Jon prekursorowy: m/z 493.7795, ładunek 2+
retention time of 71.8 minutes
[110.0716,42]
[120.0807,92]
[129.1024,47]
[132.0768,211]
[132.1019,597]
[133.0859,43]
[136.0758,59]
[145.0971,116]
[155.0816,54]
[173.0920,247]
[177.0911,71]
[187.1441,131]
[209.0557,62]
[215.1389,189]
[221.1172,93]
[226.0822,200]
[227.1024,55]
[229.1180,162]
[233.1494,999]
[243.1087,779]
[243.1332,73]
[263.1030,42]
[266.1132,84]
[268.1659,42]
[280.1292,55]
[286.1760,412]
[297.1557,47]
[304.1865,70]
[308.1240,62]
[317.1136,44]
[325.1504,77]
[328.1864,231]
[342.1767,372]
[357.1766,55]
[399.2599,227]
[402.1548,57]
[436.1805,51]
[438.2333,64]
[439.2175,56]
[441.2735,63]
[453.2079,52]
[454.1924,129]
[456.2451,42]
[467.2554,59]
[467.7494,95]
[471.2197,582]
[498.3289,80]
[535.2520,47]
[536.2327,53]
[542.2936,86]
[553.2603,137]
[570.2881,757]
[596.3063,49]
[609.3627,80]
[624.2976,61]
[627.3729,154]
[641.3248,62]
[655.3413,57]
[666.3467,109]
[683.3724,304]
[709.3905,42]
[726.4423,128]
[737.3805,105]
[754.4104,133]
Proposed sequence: NQVEVIATL (0.99)
PTMs: none | Molecular formula: C43H75N11O15 | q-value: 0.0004 | Protein match: Platelet basic protein (PPBP, P02775) | Residues: 90-98 | Protein's organism: Homo sapiens | Neutral mass: 985.544 Da | Residues whose order the peaks leave open: N1-Q2
Matched peaks:
ion	m/z
y1+	132.1019
y2+	233.1494
y3+	304.1865
b2+	243.1087
b3+	342.1767
b4+	471.2197
b5+	570.2881
b6+	683.3724
b7+	754.4104
y2-H2O+	215.1389
y3-H2O+	286.1760
y4-H2O+	399.2599
y5-H2O+	498.3289
y6-H2O+	627.3729
y7-H2O+	726.4423
b2-NH3+	226.0822
b3-NH3+	325.1504
b4-H2O+	453.2079
b4-NH3+	454.1924
b5-NH3+	553.2603
b6-NH3+	666.3467
b7-NH3+	737.3805
a5+	542.2936
int(AT-CO)	145.0971
int(AT-H2O)	155.0816
int(AT)	173.0920
int(VE)	229.1180
int(VEV)	328.1864
int(QVE)	357.1766
int(VEVI)	441.2735
int(QVEV)	456.2451

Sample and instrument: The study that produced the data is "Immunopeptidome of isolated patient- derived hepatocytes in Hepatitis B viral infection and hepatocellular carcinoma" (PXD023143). The sample analysed here came from Homo sapiens. Sample conditions: extract: HLA-I bound peptides (immunoprecipitation). Note that the peptides were measured with no protease digestion. These are HCD spectra acquired on Orbitrap Fusion Lumos.